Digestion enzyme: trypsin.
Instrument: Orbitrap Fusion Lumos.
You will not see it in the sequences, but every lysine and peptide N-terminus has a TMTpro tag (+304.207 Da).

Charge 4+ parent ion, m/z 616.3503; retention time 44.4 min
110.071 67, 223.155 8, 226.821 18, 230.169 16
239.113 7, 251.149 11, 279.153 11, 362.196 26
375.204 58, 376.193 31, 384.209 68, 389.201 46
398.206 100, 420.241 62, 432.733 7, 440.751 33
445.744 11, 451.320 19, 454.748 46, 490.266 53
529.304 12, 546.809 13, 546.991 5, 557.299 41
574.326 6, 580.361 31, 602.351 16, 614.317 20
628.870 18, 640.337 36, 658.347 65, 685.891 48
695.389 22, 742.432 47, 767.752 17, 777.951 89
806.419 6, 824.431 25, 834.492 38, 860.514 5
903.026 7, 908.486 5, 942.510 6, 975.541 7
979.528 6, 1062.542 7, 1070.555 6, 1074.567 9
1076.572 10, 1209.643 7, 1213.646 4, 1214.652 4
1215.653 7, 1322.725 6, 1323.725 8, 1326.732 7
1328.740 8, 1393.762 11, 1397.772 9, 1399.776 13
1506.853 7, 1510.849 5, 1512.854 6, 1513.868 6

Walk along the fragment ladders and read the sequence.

Precursor at m/z 616.3503 and 4+, hence neutral mass 2461.372 Da.

y ions: C-terminus first, starting mass water plus a proton (19.018):
y1 451.320: +432.302 = K(+304.21)
y2 580.361: +129.041 = E
y3 695.389: +115.028 = D
y4 824.431: +129.042 = E
Interval from the last y ion to the full peptide (MH+): 1637.95 = an open gap

b ladder, starting at 1.007 for a proton, read from the N-terminus:
b1 420.241: +419.234 = D with the terminal +304.21
b2 557.299: +137.058 = H
b3 658.347: +101.048 = T
b5 908.486: +250.139 = possibly H + L/I (order not shown)
b6 979.528: +71.042 = A

Given the precursor mass, the b ion at 979.528 and the y ion at 824.431 break bonds that are 659.43 apart: an open gap

Partial sequence: DHT<gap 250.139>A<gap 659.43>EDEK.

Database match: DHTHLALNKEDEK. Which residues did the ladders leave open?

250.139 = HL (calculated 250.143)
659.43 = LNK[+304.2071] (calculated 659.429)
Total: 2461.375 Da calculated, 2461.372 Da from the precursor.

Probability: 99%
What each peak is:
398.21  b4++
777.95  y8++
110.07  H immonium
658.35  b3
420.24  b1
490.27  b6++
685.89  y6++
742.43  y7++
454.75  b5++
389.20  b4-H2O++
557.30  b2
834.49  y9++
640.34  b3-H2O
580.36  y2
824.43  y4
695.39  y3
451.32  y1
628.87  y5++
602.35  y10+++
546.81  b7++
529.30  a2
251.15  internal-HL
279.15  b2++
445.74  b5-H2O++
223.16  internal-HL-CO
903.03  y10++
239.11  internal-HT
979.53  b6
806.42  y4-H2O
908.49  b5
546.99  b9+++